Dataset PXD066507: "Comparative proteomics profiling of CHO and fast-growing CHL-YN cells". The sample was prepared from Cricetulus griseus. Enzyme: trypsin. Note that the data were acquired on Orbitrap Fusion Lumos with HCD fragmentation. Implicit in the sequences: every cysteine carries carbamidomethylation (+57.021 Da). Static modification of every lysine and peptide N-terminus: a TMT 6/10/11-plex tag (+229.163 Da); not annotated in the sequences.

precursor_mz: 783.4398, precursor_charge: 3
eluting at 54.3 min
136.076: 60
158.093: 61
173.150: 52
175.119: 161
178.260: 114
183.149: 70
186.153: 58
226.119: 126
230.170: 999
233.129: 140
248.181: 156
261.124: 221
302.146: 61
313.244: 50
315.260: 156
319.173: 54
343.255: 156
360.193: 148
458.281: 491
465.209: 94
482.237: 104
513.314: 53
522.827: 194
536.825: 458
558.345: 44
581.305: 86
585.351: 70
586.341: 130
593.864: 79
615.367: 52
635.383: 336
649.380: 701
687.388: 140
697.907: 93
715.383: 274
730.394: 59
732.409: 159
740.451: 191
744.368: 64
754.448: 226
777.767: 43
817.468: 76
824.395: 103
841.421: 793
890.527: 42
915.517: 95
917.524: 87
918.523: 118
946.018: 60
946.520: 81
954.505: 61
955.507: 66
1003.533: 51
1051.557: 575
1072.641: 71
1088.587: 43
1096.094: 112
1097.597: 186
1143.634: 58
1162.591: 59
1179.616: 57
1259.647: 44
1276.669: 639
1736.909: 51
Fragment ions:
  175.119 y1 +R
  319.173 y3 +GS
  482.237 y4 +Y
  581.305 y5 +V
  744.368 y6 +Y
  841.421 y7 +P
  954.505 y8 +I
  1051.557 y9 +P
  1179.616 y10 +Q
  1276.669 y11 +P
  817.468 y12^2 +K
  946.018 y14^2 +QE
  1003.533 y15^2 +D
  343.255 b1 +I
  458.281 b2 +D
  586.341 b3 +Q
  715.383 b4 +E
  1072.641 b5 +K
  536.825 b5^2
  585.351 b6^2 +P
  649.380 b7^2 +Q
  697.907 b8^2 +P
  754.448 b9^2 +I
  158.093 y1-17
  302.146 y3-17
  465.209 y4-17
  824.395 y7-17
  1162.591 y10-17
  1259.647 y11-17
  315.260 a1
  558.345 a3
  687.388 a4
  777.767 precursor-17^3
  226.119 internal PQ
  233.129 internal PY-28
  261.124 internal PY
  360.193 internal PYV
  615.367 internal QEK
  730.394 internal DQEK
  136.076 immonium Y
  230.170 whole tag
  946.520 y14^2 isotope
  955.507 y8 isotope
Peptide matches:
#1 IDQEKPQPIPYVYGSR (99%)
Formula: C102[13C]8H172N24[15N]2O30
Calculated mass: 2347.2942 Da
Precursor mass error: +1.4 ppm
Explained intensity: 78%
Bonds covered: 14 of 15
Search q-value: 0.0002
Neutral mass: 2347.298 Da
Order not fixed by the main ion series: G14-S15